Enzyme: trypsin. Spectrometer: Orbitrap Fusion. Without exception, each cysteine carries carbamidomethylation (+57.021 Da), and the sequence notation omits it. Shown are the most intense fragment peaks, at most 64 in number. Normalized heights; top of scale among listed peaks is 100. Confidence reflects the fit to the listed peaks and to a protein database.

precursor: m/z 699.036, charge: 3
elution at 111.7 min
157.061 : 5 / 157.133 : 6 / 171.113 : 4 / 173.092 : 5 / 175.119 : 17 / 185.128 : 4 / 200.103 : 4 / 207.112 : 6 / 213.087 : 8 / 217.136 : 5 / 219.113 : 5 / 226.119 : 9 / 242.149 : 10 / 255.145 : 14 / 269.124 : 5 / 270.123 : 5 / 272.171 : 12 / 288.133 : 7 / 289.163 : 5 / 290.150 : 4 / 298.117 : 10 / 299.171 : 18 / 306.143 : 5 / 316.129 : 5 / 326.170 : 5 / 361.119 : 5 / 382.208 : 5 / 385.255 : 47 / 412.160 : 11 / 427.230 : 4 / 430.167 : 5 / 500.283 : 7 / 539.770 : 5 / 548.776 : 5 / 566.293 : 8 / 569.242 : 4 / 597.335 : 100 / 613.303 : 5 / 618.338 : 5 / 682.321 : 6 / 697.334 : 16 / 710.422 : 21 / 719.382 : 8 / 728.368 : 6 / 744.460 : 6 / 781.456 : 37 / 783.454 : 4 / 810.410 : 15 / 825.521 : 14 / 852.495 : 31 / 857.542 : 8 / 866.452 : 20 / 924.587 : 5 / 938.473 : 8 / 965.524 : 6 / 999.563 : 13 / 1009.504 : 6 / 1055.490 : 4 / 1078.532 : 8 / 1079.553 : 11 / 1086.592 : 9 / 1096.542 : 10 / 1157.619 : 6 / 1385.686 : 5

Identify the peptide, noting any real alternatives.
KPDPQMLQASFAALPDLPR [0.99]

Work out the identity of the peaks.
157.133: internal AL-CO, 175.119: y1, 185.128: internal AL, 200.103: internal QA, 213.087: internal PD, 219.113: internal FA, 226.119: internal PQ, 242.149: internal LQ, 255.145: y2-NH3, 272.171: y2, 288.133: internal ASF-H2O, 290.150: internal FAA, 299.171: y5^2, 306.143: internal ASF, 326.170: internal LPD, 385.255: y3, 500.283: y4, 539.770: b10-H2O^2, 548.776: b10^2, 566.293: b5, 569.242: internal PDPQM, 597.335: y5, 613.303: b11-H2O^2, 682.321: internal PDPQML, 697.334: b6, 710.422: y6, 781.456: y7, 810.410: b7, 852.495: y8, 938.473: b8, 999.563: y9, 1009.504: b9, 1078.532: b10-H2O, 1086.592: y10, 1096.542: b10, 1157.619: y11, 1385.686: b13

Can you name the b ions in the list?
b5, b6, b7, b8, b9, b10 and b13.

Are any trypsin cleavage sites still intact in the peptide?
Zero missed sites.